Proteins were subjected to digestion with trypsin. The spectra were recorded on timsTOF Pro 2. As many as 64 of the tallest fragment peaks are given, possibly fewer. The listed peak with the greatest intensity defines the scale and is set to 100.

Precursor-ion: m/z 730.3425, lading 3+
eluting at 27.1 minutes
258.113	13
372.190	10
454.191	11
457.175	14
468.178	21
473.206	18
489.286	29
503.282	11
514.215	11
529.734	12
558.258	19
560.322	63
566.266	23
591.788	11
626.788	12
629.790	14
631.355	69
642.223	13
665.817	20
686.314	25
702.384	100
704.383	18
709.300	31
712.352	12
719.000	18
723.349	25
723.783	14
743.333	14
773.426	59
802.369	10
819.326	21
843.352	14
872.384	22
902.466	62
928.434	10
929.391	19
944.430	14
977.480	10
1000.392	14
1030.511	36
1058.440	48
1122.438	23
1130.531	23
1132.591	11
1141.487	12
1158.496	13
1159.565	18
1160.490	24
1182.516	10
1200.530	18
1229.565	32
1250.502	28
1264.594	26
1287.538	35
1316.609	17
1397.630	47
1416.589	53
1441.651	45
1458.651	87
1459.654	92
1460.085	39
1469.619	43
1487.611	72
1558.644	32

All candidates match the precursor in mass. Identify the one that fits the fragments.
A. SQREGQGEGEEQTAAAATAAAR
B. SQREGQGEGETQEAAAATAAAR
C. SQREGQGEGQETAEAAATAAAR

SQREGQGEGETQEAAAATAAAR (B).

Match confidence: almost certain, 99%
Assigned peaks: y8 (702.384), b14 (1487.611), y7 (631.355), y6 (560.322), y10 (902.466), y9 (773.426), b13 (1416.589), b10 (1058.440), b14-H2O (1469.619), y11 (1030.511), b12 (1287.538), b15 (1558.644), y5 (489.286), b6 (686.314), b8 (872.384), b5 (558.258), b9 (929.391), b7 (743.333), b10²⁺ (529.734), b11-H2O (1141.487), b3 (372.190)